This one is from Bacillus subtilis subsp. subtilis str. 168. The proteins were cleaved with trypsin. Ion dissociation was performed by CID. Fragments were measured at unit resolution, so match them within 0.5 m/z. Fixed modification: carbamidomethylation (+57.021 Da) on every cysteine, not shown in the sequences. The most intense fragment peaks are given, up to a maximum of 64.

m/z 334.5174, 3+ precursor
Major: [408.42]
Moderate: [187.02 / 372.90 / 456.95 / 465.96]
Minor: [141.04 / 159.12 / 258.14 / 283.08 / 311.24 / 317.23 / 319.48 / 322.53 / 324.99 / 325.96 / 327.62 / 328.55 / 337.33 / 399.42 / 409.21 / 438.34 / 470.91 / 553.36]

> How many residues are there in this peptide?
Residues: 10.

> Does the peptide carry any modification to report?
Nope.

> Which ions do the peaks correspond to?
187.02: b(2)
317.23: y(3)
337.33: y(6)^2
372.90: y(7)^2
408.42: y(8)^2
456.95: y(9)-H2O^2
465.96: y(9)^2

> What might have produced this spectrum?
ADAAREAGLK (0.99)